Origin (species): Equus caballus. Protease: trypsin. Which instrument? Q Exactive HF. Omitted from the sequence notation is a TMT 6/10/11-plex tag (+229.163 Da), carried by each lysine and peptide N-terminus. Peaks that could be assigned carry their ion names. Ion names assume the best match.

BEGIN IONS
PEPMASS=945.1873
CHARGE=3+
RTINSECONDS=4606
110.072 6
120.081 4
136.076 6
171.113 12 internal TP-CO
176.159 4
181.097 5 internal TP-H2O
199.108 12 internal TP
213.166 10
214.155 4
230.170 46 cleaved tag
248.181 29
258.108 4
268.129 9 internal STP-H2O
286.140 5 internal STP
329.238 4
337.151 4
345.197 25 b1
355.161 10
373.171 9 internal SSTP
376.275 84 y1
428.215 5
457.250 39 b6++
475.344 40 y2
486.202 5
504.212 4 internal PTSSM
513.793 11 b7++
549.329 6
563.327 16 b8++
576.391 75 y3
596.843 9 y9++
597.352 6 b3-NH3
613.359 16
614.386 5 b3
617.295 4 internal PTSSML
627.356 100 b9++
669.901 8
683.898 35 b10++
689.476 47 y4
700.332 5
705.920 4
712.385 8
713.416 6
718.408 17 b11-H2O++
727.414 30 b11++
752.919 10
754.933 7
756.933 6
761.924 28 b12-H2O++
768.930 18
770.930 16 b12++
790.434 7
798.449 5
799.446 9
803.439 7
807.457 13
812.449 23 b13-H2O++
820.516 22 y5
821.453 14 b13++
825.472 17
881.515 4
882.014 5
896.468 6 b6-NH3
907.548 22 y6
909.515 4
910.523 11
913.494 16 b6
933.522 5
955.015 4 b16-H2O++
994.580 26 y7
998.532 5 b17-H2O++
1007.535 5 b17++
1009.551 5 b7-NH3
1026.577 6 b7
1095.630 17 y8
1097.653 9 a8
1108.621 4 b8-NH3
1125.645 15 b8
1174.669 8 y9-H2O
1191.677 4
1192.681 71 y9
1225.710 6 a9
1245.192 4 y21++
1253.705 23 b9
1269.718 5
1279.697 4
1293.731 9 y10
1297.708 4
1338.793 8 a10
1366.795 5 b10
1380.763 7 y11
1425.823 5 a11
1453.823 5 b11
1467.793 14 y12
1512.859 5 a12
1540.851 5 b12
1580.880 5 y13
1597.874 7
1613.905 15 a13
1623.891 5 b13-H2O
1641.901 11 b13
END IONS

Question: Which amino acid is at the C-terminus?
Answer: The residue is lysine (K).

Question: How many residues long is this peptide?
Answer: Residues: 22.

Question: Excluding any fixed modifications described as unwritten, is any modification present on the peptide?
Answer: No, none to report.

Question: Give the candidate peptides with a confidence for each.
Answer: DIRPSDIVQISSTPTSSMLTVK (99%)

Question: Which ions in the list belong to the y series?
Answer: y1, y2, y3, y4, y5, y6, y7, y8, y9, y10, y11, y12, y13 and y21.